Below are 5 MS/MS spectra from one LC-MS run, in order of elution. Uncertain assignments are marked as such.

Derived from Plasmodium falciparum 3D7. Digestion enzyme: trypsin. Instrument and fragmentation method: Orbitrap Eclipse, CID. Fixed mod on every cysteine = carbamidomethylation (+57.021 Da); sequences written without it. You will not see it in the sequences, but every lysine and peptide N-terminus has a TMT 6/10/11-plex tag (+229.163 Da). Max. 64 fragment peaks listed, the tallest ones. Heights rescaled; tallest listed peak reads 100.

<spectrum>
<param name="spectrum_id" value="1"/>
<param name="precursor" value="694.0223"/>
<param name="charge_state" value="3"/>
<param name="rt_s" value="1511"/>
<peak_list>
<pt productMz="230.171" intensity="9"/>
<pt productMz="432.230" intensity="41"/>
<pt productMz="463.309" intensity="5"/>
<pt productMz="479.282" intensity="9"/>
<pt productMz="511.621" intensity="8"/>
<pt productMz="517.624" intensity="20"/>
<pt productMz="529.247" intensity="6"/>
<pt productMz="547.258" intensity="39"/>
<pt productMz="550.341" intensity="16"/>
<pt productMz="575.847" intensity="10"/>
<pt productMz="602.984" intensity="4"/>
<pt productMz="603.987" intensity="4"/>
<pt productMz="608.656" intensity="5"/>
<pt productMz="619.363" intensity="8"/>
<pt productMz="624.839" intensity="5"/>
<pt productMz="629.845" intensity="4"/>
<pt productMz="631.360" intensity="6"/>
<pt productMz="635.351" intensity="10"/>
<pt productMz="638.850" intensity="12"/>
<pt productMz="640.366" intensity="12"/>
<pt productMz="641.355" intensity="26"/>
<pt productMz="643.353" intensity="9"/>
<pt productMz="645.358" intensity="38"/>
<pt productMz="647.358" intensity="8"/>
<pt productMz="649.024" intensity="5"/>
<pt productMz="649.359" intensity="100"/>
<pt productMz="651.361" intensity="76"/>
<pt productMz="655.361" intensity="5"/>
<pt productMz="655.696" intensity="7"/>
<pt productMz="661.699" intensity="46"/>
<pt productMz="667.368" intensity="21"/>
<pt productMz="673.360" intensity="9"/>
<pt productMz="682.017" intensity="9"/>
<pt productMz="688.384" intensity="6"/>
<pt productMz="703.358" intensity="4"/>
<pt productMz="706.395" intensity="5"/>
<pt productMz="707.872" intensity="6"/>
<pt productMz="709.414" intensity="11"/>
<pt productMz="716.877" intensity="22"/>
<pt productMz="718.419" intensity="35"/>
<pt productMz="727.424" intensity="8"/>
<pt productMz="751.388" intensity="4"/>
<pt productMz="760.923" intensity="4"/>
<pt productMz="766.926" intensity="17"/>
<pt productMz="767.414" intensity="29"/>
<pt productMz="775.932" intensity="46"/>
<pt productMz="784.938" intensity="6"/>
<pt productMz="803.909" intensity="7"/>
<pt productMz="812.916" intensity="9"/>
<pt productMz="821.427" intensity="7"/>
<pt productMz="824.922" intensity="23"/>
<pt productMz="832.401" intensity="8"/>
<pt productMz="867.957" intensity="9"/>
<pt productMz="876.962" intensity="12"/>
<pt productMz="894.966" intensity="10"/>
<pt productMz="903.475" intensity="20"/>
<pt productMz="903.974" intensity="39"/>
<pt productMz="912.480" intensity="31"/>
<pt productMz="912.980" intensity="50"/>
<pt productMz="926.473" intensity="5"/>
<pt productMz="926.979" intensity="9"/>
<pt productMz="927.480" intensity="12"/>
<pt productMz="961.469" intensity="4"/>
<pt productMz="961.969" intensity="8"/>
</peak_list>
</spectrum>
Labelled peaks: 463.309 y2; 550.341 y3; 624.839 y7²⁺; 767.414 y9²⁺; 824.922 y10²⁺; 432.230 b2; 547.258 b3; 703.358 b4; 832.401 b5; 638.850 b7²⁺; 619.363 y4-H3PO4; 706.395 y5-H3PO4; 575.847 y7-H3PO4²⁺; 640.366 y8-H3PO4²⁺; 718.419 y9-H3PO4²⁺; 775.932 y10-H3PO4²⁺; 529.247 b3-H2O; 629.845 b7-H2O²⁺; 673.360 b8-H2O²⁺; 716.877 b9-H3PO4²⁺; 803.909 b11-H3PO4²⁺; 230.171 intact tag
Candidates, best first:
  SDDRESKSS[Phospho]SSK (prob. 0.50)
  SDDRESKS[Phospho]SSSK (prob. 0.45)

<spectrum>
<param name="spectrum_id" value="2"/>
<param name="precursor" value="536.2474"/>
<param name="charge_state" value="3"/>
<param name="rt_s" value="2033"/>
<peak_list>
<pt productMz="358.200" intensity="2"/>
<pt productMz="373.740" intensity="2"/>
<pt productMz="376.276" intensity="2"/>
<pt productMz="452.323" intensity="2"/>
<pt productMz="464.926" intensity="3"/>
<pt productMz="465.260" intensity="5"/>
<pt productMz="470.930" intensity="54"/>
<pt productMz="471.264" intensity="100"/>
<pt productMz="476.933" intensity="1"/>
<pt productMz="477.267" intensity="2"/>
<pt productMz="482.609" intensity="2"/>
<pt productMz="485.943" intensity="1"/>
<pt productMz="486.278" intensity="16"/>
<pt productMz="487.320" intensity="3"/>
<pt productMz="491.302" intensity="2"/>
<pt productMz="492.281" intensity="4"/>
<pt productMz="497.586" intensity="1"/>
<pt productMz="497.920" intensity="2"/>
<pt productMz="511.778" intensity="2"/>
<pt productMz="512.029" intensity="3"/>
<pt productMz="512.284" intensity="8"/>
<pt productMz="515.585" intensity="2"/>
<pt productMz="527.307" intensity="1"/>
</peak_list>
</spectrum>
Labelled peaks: 376.276 y1; 491.302 y2; 358.200 y4²⁺
Candidates, best first:
  GS[Phospho]IASS[Phospho]SHDK (prob. 0.25)
  GS[Phospho]IAS[Phospho]SSHDK (prob. 0.25)
  GSIAS[Phospho]S[Phospho]SHDK (prob. 0.20)
  GS[Phospho]IASSS[Phospho]HDK (prob. 0.05)

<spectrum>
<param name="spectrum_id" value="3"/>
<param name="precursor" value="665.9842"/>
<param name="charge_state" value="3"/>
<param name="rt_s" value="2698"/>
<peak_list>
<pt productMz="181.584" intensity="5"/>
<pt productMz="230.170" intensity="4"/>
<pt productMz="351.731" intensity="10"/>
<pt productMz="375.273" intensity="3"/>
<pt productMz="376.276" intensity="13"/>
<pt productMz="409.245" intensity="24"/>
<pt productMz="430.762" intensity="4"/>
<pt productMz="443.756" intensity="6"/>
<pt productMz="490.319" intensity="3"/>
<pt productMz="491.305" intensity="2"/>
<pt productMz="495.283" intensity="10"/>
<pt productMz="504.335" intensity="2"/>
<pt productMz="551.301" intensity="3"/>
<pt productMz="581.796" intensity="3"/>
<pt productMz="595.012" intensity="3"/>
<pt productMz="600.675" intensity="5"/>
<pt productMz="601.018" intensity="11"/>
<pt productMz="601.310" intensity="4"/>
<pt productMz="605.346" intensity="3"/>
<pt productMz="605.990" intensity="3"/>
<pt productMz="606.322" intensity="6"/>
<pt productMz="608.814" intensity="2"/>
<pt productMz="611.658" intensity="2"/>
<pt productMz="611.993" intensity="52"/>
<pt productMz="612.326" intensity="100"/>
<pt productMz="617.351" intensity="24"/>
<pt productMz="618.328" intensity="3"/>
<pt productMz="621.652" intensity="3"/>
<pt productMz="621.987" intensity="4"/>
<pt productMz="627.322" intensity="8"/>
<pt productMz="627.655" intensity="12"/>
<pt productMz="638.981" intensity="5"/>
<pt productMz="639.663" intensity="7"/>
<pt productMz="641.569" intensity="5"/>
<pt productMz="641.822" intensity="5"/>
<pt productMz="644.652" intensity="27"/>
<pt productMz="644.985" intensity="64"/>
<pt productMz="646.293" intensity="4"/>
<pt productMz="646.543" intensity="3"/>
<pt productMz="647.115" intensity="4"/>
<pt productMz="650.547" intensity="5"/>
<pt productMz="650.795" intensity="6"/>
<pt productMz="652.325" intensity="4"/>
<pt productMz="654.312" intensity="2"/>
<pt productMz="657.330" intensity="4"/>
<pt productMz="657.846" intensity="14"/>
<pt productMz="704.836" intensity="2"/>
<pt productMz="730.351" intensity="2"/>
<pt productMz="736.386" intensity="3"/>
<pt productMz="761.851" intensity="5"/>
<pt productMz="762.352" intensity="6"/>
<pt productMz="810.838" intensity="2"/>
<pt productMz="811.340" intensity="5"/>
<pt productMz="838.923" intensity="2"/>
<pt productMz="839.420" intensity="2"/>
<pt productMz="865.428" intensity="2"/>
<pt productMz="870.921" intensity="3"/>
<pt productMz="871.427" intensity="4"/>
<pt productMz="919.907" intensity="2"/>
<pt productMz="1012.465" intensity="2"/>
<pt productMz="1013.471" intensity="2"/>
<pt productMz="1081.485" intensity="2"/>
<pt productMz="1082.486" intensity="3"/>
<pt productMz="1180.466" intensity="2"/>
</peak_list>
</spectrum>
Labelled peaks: 376.276 y1; 491.305 y2; 605.346 y3; 736.386 y4; 865.428 y5; 1012.465 y6; 351.731 b2²⁺; 409.245 b3²⁺; 810.838 b9²⁺; 1081.485 y7-H3PO4; 443.756 b4-H3PO4²⁺; 581.796 b6-H3PO4²⁺; 761.851 b9-H3PO4²⁺; 644.652 parent-CH4SO³⁺; 230.170 intact tag; 762.352 b9-H3PO4²⁺ iso1; 1013.471 y6 iso1
Candidates, best first:
  KDDS[Phospho]M[Oxidation]EMNDK (prob. 0.90)

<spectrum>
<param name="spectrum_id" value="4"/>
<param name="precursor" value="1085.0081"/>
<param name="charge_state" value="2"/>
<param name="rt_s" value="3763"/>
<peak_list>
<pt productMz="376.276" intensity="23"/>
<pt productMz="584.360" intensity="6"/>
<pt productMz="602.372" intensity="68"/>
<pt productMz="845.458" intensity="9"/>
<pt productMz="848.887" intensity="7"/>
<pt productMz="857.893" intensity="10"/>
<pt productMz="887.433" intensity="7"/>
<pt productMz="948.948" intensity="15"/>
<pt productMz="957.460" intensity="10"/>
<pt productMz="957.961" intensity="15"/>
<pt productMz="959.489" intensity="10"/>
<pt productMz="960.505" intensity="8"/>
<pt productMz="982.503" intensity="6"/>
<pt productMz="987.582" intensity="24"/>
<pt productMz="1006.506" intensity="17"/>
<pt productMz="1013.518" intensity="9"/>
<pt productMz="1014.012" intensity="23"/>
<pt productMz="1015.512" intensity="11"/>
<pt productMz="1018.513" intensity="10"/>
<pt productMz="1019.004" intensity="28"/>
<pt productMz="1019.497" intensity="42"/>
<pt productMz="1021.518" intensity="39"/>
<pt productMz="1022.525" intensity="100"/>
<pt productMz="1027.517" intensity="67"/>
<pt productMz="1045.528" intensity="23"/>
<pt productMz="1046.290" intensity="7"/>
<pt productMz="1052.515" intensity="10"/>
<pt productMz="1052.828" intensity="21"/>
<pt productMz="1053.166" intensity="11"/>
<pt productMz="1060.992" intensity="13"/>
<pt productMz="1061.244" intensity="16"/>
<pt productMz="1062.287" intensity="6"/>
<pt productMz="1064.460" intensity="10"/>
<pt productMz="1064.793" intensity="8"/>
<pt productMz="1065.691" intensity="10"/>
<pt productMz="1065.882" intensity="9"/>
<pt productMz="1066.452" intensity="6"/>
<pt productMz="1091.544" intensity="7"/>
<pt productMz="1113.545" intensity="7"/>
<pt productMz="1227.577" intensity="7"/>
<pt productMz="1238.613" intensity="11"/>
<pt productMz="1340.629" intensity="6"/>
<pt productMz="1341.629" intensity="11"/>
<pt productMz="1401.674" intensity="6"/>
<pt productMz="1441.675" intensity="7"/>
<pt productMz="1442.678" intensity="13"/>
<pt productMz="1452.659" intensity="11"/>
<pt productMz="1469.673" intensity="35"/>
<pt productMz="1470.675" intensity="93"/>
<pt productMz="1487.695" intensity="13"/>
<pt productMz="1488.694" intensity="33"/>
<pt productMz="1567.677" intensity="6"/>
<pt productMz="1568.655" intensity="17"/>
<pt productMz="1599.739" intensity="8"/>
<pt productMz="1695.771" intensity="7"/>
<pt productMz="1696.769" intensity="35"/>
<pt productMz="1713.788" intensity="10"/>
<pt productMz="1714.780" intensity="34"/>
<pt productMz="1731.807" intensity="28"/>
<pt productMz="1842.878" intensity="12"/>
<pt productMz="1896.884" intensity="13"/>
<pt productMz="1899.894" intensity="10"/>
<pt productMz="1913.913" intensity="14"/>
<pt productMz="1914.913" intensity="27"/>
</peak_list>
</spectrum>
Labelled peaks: 376.276 y1; 602.372 y3; 845.458 y5; 1487.695 y10; 584.360 y3-H2O; 1470.675 y10-NH3; 1340.629 b9-H3PO4; 1469.673 b10-H3PO4; 1695.771 b12-H3PO4
Candidates, best first:
  S[Phospho]RESYFMNNEPEK (prob. 0.95)

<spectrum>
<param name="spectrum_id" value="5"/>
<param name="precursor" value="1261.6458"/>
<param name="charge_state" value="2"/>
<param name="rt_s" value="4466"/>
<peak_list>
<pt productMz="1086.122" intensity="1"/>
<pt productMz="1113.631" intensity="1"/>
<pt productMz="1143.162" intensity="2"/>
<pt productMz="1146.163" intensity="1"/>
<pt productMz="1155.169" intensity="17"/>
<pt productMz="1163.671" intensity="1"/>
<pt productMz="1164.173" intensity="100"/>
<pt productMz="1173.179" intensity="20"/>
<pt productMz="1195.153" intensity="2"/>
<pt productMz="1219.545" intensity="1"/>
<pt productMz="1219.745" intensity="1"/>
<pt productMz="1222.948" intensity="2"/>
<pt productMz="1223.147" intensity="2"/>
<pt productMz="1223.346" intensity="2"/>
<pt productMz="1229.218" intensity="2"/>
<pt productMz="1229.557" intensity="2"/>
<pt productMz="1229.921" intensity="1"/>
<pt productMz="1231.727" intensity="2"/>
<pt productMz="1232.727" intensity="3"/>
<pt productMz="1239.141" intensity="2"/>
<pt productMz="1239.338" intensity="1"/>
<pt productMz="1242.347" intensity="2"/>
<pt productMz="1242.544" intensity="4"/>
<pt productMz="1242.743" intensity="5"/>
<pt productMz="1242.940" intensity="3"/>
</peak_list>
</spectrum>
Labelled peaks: 1231.727 y8; 1113.631 y7-NH3; 1232.727 y8 iso1
Candidates, best first:
  PGS[Phospho]TKS[Phospho]DTKLENEIR (prob. 0.20)
  PGS[Phospho]TKSDT[Phospho]KLENEIR (prob. 0.10)
  PGSTKS[Phospho]DT[Phospho]KLENEIR (prob. 0.10)
  PGST[Phospho]KS[Phospho]DTKLENEIR (prob. 0.05)